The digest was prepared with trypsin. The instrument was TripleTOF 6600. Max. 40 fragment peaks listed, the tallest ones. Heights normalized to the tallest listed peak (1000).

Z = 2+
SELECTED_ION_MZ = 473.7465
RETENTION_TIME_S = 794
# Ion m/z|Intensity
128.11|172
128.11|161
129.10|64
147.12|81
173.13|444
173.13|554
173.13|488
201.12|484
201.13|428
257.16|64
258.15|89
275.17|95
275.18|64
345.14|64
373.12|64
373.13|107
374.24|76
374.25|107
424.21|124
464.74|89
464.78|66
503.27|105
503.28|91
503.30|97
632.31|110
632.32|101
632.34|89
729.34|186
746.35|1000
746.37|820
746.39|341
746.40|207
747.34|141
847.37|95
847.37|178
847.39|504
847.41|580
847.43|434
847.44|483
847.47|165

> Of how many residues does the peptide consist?
Residues: 8.

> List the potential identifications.
VTNEEVQK
Assignment confidence: 99%

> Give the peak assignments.
- y1+, 147.12
- y2+, 275.17
- y3+, 374.24
- y4+, 503.28
- y5+, 632.32
- y6+, 746.37
- y7+, 847.41
- y7++, 424.21
- b2+, 201.12
- y1-H2O+, 129.10
- y2-H2O+, 257.16
- y2-NH3+, 258.15
- y6-NH3+, 729.34
- a2+, 173.13
- parent-H2O++, 464.74
- internal TNE, 345.14
- internal NEE, 373.13

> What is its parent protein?
5-methyltetrahydropteroyltriglutamate--homocysteine S-methyltransferase (QYE76_001110, A0AAD8RK10), residues 393 to 400.

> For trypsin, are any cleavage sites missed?
Missed cleavages: none.

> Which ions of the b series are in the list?
b2.

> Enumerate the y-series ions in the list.
y1, y2, y3, y4, y5, y6 and y7.